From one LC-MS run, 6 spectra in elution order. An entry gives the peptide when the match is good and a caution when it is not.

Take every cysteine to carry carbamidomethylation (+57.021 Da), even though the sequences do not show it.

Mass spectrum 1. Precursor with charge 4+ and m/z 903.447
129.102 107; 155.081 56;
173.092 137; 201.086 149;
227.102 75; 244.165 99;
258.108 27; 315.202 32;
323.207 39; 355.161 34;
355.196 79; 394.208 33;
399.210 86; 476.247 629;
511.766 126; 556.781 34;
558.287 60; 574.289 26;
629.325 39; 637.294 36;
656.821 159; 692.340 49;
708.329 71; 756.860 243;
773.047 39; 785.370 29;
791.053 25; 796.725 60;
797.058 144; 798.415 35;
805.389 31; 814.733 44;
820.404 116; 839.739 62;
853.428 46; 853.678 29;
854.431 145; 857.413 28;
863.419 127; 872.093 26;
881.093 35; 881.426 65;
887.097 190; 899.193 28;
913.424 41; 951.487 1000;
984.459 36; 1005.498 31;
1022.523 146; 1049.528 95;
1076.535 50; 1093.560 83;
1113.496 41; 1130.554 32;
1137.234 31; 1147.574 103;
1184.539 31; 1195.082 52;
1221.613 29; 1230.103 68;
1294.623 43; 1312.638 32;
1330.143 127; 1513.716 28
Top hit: AEPEKTEGAAEAKAEPPKAPEQEQAAPGPAAGGEAPK picked at isotope +1 [90%]
PTMs: none; Neutral mass: 3609.759 Da (M+1 peak); Residues the ladder does not order: A1-E2, P3-E7, G8-A9, P17-Q22, P29-A30, G32-E34, P36-K37
Peak assignments:
129.102 107 y(1)-18; 155.081 56 internal PG;
173.092 137 a(2); 201.086 149 b(2);
227.102 75 internal EP; 244.165 99 y(2);
258.108 27 internal EQ; 315.202 32 y(3);
323.207 39 internal PPK; 355.161 34 internal PEQ;
355.196 79 internal PEK; 394.208 33 internal PGPAA;
399.210 86 y(9)(2+); 476.247 629 y(11)(2+);
511.766 126 y(12)(2+); 556.781 34 ?;
558.287 60 y(6); 574.289 26 ?;
629.325 39 y(7); 637.294 36 ?;
656.821 159 b(13)(2+); 692.340 49 b(14)(2+);
708.329 71 ?; 756.860 243 b(15)(2+);
773.047 39 ?; 785.370 29 b(7);
791.053 25 ?; 796.725 60 ?;
797.058 144 b(23)(3+); 798.415 35 ?;
805.389 31 b(16)(2+); 814.733 44 ?;
820.404 116 ?; 839.739 62 b(24)(3+);
853.428 46 ?; 853.678 29 ?;
854.431 145 y(10); 857.413 28 ?;
863.419 127 b(25)(3+); 872.093 26 ?;
881.093 35 ?; 881.426 65 ?;
887.097 190 b(26)(3+); 899.193 28 ?;
913.424 41 b(9); 951.487 1000 y(11);
984.459 36 b(10); 1005.498 31 y(12)-17;
1022.523 146 y(12); 1049.528 95 y(22)(2+);
1076.535 50 y(13)-17; 1093.560 83 y(13);
1113.496 41 b(11); 1130.554 32 b(22)(2+);
1137.234 31 y(35)(3+); 1147.574 103 ?;
1184.539 31 b(12); 1195.082 52 b(23)(2+);
1221.613 29 y(14); 1230.103 68 ?;
1294.623 43 b(25)(2+); 1312.638 32 b(13);
1330.143 127 b(26)(2+); 1513.716 28 ?

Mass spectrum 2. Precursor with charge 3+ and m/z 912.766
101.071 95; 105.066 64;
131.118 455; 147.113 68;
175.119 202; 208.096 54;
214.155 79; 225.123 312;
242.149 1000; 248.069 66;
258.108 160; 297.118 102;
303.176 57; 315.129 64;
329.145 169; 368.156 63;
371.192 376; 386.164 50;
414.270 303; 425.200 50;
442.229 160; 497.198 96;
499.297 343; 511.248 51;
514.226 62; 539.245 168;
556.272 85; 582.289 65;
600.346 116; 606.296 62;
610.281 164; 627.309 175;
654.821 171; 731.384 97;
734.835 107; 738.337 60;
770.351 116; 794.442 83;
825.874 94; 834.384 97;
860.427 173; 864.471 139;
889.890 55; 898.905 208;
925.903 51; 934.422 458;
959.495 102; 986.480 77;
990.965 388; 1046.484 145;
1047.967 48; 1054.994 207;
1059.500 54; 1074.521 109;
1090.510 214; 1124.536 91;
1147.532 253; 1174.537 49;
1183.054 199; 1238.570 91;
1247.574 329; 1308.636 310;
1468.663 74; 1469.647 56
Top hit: LQEANAQLAEQACPHDVEMTPVQR picked at isotope +1 [90%]
PTMs: only the fixed ones; Neutral mass: 2735.276 Da (M+1 peak); Residues the ladder does not order: L1-Q2, P21-V22
Peak assignments:
101.071 95 Imm-Q; 105.066 64 ?;
131.118 455 ?; 147.113 68 ?;
175.119 202 y(1); 208.096 54 ?;
214.155 79 a(2); 225.123 312 b(2)-17;
242.149 1000 b(2); 248.069 66 ?;
258.108 160 internal QE; 297.118 102 internal EAN-18;
303.176 57 y(2); 315.129 64 internal EAN;
329.145 169 internal QEA; 368.156 63 ?;
371.192 376 b(3); 386.164 50 internal EANA;
414.270 303 ?; 425.200 50 b(4)-17;
442.229 160 b(4); 497.198 96 ?;
499.297 343 y(4); 511.248 51 ?;
514.226 62 ?; 539.245 168 b(5)-17;
556.272 85 b(5); 582.289 65 ?;
600.346 116 y(5); 606.296 62 y(10)(2+);
610.281 164 b(6)-17; 627.309 175 b(6);
654.821 171 y(11)(2+); 731.384 97 y(6);
734.835 107 y(12)(2+); 738.337 60 b(7)-17;
770.351 116 y(13)(2+); 794.442 83 ?;
825.874 94 y(14)-17(2+); 834.384 97 y(14)(2+);
860.427 173 y(7); 864.471 139 ?;
889.890 55 ?; 898.905 208 y(15)(2+);
925.903 51 y(16)-17(2+); 934.422 458 y(16)(2+);
959.495 102 y(8); 986.480 77 ?;
990.965 388 y(17)(2+); 1046.484 145 y(18)-17(2+);
1047.967 48 ?; 1054.994 207 y(18)(2+);
1059.500 54 ?; 1074.521 109 y(9);
1090.510 214 y(19)(2+); 1124.536 91 ?;
1147.532 253 y(20)(2+); 1174.537 49 y(21)-17(2+);
1183.054 199 y(21)(2+); 1238.570 91 y(22)-18(2+);
1247.574 329 y(22)(2+); 1308.636 310 y(11);
1468.663 74 y(12); 1469.647 56 ?

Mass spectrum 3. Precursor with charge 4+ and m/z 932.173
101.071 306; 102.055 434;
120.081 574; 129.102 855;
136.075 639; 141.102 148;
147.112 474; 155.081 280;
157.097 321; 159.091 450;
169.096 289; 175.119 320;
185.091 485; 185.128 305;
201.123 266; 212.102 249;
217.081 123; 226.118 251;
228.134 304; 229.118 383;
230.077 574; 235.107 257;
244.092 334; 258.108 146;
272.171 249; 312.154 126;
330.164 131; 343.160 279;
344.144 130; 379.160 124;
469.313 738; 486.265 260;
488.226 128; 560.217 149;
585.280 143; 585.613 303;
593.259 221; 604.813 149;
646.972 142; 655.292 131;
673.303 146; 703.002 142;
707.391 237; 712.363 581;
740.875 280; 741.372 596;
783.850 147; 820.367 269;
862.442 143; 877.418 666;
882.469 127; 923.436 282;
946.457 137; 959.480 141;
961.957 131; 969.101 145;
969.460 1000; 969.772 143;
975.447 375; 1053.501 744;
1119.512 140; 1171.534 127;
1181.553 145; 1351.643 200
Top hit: DTLDDLFPNEDEQSPAPSPGGGDVSGQHGGYEIPAR picked at isotope +1 [90%]
PTMs: none; Neutral mass: 3724.663 Da (M+1 peak); Residues the ladder does not order: D1-T2, P8-S14, P15-A16, P17-S18, P19-H28, G29-A35
Peak assignments:
101.071 306 Imm-Q; 102.055 434 Imm-E;
120.081 574 Imm-F; 129.102 855 ?;
136.075 639 Imm-Y; 141.102 148 ?;
147.112 474 ?; 155.081 280 ?;
157.097 321 ?; 159.091 450 ?;
169.096 289 ?; 175.119 320 y(1);
185.091 485 ?; 185.128 305 ?;
201.123 266 ?; 212.102 249 internal PGG;
217.081 123 b(2); 226.118 251 ?;
228.134 304 ?; 229.118 383 ?;
230.077 574 internal GGD; 235.107 257 ?;
244.092 334 ?; 258.108 146 ?;
272.171 249 ?; 312.154 126 b(3)-18;
330.164 131 b(3); 343.160 279 ?;
344.144 130 internal LDD; 379.160 124 ?;
469.313 738 ?; 486.265 260 ?;
488.226 128 ?; 560.217 149 b(5);
585.280 143 y(18)(3+); 585.613 303 y(18)(3+) isotope;
593.259 221 ?; 604.813 149 ?;
646.972 142 ?; 655.292 131 b(6)-18;
673.303 146 b(6); 703.002 142 ?;
707.391 237 ?; 712.363 581 ?;
740.875 280 ?; 741.372 596 ?;
783.850 147 ?; 820.367 269 b(7);
862.442 143 y(8); 877.418 666 y(18)(2+);
882.469 127 ?; 923.436 282 ?;
946.457 137 ?; 959.480 141 ?;
961.957 131 ?; 969.101 145 y(29)(3+);
969.460 1000 y(20)(2+); 969.772 143 ?;
975.447 375 ?; 1053.501 744 y(22)(2+);
1119.512 140 ?; 1171.534 127 ?;
1181.553 145 ?; 1351.643 200 ?

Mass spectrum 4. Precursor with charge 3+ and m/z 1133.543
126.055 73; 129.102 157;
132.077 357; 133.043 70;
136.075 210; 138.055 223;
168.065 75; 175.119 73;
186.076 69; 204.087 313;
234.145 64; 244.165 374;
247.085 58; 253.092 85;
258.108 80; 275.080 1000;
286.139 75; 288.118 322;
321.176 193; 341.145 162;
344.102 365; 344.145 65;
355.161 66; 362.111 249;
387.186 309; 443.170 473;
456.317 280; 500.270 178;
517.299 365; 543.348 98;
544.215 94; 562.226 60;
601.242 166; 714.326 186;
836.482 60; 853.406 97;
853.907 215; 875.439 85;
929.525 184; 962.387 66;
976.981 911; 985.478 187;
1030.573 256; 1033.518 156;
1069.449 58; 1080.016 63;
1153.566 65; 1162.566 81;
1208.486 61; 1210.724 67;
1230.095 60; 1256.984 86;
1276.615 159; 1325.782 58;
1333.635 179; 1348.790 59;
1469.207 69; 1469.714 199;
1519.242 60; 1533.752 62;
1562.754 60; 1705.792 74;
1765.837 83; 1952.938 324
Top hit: NCSVTGIDDLEQ(deam)IPADTTDINHLETQPVSSK [45%]; else NCSVTGIDDLEQIPADTTDINHLETQPVSSK picked at isotope +1 [45%]
Either deamidation, or the instrument picked a heavier isotope.
Neutral mass: 3397.607 Da
Peak assignments for the leading candidate:
126.055 73 ?; 129.102 157 y(1)-18;
132.077 357 ?; 133.043 70 Imm-C(cam);
136.075 210 ?; 138.055 223 ?;
168.065 75 ?; 175.119 73 ?;
186.076 69 ?; 204.087 313 ?;
234.145 64 y(2); 244.165 374 ?;
247.085 58 a(2); 253.092 85 ?;
258.108 80 ?; 275.080 1000 b(2);
286.139 75 internal GID; 288.118 322 internal ADT;
321.176 193 y(3); 341.145 162 ?;
344.102 365 b(3)-18; 344.145 65 internal IDD;
355.161 66 ?; 362.111 249 b(3);
387.186 309 internal TGID; 443.170 473 b(4)-18;
456.317 280 ?; 500.270 178 y(5)-17;
517.299 365 y(5); 543.348 98 ?;
544.215 94 b(5)-18; 562.226 60 b(5);
601.242 166 b(6)-18; 714.326 186 b(7)-18;
836.482 60 ?; 853.406 97 ?;
853.907 215 ?; 875.439 85 y(8);
929.525 184 ?; 962.387 66 b(9);
976.981 911 y(18)(2+); 985.478 187 ?;
1030.573 256 ?; 1033.518 156 y(19)(2+);
1069.449 58 ?; 1080.016 63 ?;
1153.566 65 y(21)-18(2+); 1162.566 81 y(21)(2+);
1208.486 61 ?; 1210.724 67 ?;
1230.095 60 ?; 1256.984 86 ?;
1276.615 159 y(23)(2+); 1325.782 58 ?;
1333.635 179 ?; 1348.790 59 ?;
1469.207 69 ?; 1469.714 199 y(27)(2+);
1519.242 60 y(28)(2+); 1533.752 62 ?;
1562.754 60 y(29)(2+); 1705.792 74 ?;
1765.837 83 ?; 1952.938 324 y(18)

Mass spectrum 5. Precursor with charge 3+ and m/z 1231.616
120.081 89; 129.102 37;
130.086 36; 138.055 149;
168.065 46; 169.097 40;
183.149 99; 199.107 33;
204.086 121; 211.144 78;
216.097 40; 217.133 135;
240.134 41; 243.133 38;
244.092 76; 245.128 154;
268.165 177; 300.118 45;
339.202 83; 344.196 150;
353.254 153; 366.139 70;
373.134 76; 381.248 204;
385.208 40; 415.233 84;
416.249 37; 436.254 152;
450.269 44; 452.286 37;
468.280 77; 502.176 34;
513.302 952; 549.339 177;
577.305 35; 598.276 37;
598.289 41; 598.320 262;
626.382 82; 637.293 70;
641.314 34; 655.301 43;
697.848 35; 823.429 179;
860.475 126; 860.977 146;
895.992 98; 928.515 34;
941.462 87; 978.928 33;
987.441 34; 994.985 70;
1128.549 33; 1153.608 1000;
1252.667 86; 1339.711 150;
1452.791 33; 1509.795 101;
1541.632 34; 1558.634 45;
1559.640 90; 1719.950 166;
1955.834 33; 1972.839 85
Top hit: EKNEAENLEENEEPFVAPLGLSVPSDVELPPTAK picked at isotope +1 [70%]; else EKNEAENLEEN(deam)EEPFVAPLGLSVPSDVELPPTAK [5%]; else EKNEAEN(deam)LEENEEPFVAPLGLSVPSDVELPPTAK [5%]; else EKN(deam)EAENLEENEEPFVAPLGLSVPSDVELPPTAK [5%]
Neutral mass: 3691.826 Da (M+1 peak)
Peak assignments for the leading candidate:
120.081 89 Imm-F; 129.102 37 y(1)-18;
130.086 36 y(1)-17; 138.055 149 ?;
168.065 46 ?; 169.097 40 internal AP;
183.149 99 internal PL-28; 199.107 33 internal PT;
204.086 121 ?; 211.144 78 internal PL;
216.097 40 internal NE-28; 217.133 135 internal PF-28;
240.134 41 b(2)-18; 243.133 38 internal LE;
244.092 76 internal NE; 245.128 154 internal PF;
268.165 177 internal VAP; 300.118 45 internal PSD;
339.202 83 internal APLG; 344.196 150 a(3);
353.254 153 ?; 366.139 70 ?;
373.134 76 internal EEN; 381.248 204 internal VAPL;
385.208 40 ?; 415.233 84 internal PFVA;
416.249 37 y(4); 436.254 152 ?;
450.269 44 ?; 452.286 37 ?;
468.280 77 internal PLGLS; 502.176 34 internal EENE;
513.302 952 y(5); 549.339 177 ?;
577.305 35 y(11)(2+); 598.276 37 ?;
598.289 41 ?; 598.320 262 ?;
626.382 82 y(6); 637.293 70 ?;
641.314 34 internal PSDVEL; 655.301 43 ?;
697.848 35 ?; 823.429 179 ?;
860.475 126 y(17)(2+); 860.977 146 y(17)(2+) isotope;
895.992 98 y(18)(2+); 928.515 34 ?;
941.462 87 ?; 978.928 33 ?;
987.441 34 ?; 994.985 70 ?;
1128.549 33 ?; 1153.608 1000 y(11);
1252.667 86 y(12); 1339.711 150 y(13);
1452.791 33 y(14); 1509.795 101 y(15);
1541.632 34 b(13)-17; 1558.634 45 b(13);
1559.640 90 b(13) isotope; 1719.950 166 y(17);
1955.834 33 b(17)-17; 1972.839 85 b(17)

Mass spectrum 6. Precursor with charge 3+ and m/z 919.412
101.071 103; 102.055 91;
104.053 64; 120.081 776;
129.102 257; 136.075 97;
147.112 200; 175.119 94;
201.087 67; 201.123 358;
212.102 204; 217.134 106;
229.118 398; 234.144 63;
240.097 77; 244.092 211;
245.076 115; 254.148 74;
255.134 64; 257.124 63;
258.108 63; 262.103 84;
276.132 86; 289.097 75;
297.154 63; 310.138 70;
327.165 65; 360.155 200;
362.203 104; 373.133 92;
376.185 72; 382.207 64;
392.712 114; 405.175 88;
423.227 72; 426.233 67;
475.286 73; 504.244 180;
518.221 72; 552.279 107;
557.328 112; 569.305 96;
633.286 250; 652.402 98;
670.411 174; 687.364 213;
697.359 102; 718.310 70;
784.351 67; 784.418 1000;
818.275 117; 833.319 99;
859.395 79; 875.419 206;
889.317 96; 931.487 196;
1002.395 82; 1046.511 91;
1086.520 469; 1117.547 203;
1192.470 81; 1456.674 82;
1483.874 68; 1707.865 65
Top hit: DLFGAEPFDPFN(deam)CGAADFPPDIQSK [80%]; else DLFGAEPFDPFNCGAADFPPDIQSK picked at isotope +1 [15%]
Either deamidation, or the instrument picked a heavier isotope.
Neutral mass: 2755.214 Da
Peak assignments for the leading candidate:
101.071 103 Imm-Q; 102.055 91 Imm-E;
104.053 64 ?; 120.081 776 Imm-F;
129.102 257 y(1)-18; 136.075 97 ?;
147.112 200 y(1); 175.119 94 ?;
201.087 67 internal AE; 201.123 358 a(2);
212.102 204 ?; 217.134 106 ?;
229.118 398 b(2); 234.144 63 y(2);
240.097 77 internal GAE-18; 244.092 211 ?;
245.076 115 ?; 254.148 74 ?;
255.134 64 ?; 257.124 63 ?;
258.108 63 internal GAE; 262.103 84 ?;
276.132 86 internal FGA; 289.097 75 internal CGA;
297.154 63 ?; 310.138 70 internal PPD;
327.165 65 ?; 360.155 200 internal PFD;
362.203 104 y(3); 373.133 92 ?;
376.185 72 b(3); 382.207 64 ?;
392.712 114 y(7)(2+); 405.175 88 internal FGAE;
423.227 72 ?; 426.233 67 ?;
475.286 73 y(4); 504.244 180 b(5);
518.221 72 ?; 552.279 107 ?;
557.328 112 ?; 569.305 96 ?;
633.286 250 b(6); 652.402 98 ?;
670.411 174 ?; 687.364 213 y(6);
697.359 102 ?; 718.310 70 ?;
784.351 67 ?; 784.418 1000 y(7);
818.275 117 ?; 833.319 99 ?;
859.395 79 b(8)-18; 875.419 206 ?;
889.317 96 ?; 931.487 196 y(8);
1002.395 82 ?; 1046.511 91 y(9);
1086.520 469 ?; 1117.547 203 y(10);
1192.470 81 ?; 1456.674 82 ?;
1483.874 68 ?; 1707.865 65 ?

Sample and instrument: The material is from Homo sapiens. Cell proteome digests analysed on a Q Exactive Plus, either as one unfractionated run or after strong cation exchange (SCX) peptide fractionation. Experimental condition: method: strong cation exchange fractionation; extract: strong cation exchange peptide fraction; fraction: SCX fraction 3. Enzyme: trypsin. Fragmentation by HCD.